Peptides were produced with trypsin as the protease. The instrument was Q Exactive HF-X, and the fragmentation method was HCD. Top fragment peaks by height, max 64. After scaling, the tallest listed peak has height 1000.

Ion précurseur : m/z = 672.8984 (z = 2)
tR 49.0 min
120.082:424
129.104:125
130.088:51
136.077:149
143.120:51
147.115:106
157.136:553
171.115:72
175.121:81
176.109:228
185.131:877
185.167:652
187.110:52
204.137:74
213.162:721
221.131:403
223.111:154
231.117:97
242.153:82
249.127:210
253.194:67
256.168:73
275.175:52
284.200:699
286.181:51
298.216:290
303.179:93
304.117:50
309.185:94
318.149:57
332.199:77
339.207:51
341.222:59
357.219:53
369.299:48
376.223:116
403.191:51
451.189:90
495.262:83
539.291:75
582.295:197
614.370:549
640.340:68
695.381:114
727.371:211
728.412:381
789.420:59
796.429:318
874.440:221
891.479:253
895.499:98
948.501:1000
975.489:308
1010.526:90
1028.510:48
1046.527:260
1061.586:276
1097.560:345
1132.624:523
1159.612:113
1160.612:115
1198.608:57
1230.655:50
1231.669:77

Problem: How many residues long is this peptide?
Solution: 13 residues.

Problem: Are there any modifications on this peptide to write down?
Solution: No, none to report.

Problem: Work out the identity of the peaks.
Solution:
y1 +R: 175.121
y3 +GA: 303.179
y6 +PTL: 614.370
y7 +N: 728.412
y8 +Y: 891.479
y9 +G: 948.501
y10 +L: 1061.586
y11 +A: 1132.624
b2 +LV: 213.162
b3 +A: 284.200
a2: 185.167
internal-VA-28: 143.120
internal-AL-28: 157.136
internal-VA: 171.115
internal-AL: 185.131
internal-ALG: 242.153
internal-VALG: 341.222
imm. Y: 136.077

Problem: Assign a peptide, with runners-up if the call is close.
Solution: LVALGYNPTLGAR
Estimated confidence: confident
Other possibilities: n/a

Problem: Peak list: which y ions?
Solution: y1, y3, y6, y7, y8, y9, y10 and y11.

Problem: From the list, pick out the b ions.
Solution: b2 and b3.

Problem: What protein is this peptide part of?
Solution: ClpB protein (C122C_0485, A0ABM9V2D3, Leuconostoc gasicomitatum), residues 627 to 639; number of other genes with the same peptide: 1.

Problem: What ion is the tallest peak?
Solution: At m/z 948.501: y9, corresponding to the last 9 residues (GYNPTLGAR), charge 1+.